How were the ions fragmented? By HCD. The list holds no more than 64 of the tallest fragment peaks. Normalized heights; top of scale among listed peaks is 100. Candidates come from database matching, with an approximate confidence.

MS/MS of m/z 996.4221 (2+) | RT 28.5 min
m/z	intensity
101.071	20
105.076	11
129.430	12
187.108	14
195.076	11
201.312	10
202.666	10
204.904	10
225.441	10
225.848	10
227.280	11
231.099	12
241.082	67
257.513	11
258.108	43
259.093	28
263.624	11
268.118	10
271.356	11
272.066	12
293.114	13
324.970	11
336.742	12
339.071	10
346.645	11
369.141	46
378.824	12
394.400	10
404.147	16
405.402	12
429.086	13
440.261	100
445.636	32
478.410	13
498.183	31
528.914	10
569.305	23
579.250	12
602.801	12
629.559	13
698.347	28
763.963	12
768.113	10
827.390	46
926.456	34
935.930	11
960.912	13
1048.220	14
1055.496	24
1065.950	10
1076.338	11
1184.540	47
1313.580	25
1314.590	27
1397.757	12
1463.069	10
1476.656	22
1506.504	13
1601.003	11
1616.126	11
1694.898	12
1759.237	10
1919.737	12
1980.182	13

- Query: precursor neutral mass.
  Evaluating 2 × (m/z − 1.00728) gives 1990.830 Da.

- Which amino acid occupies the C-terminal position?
  It is alanine (A).

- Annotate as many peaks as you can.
  y2 187.11, y4 440.26, y5 569.31, y6 698.35, y7 827.39, y8 926.46, y9 1055.50, y10 1184.54, y11 1313.58, y12 1476.66, b2 259.09, b2-H2O 241.08, b3-H2O 369.14, b4-H2O 498.18, a2 231.10, int. EQ 258.11, int. EY 293.11, immonium Q 101.07, y11 M+1 1314.59

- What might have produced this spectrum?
  EEQEYEEEVEEEPRPA (confidence 99%)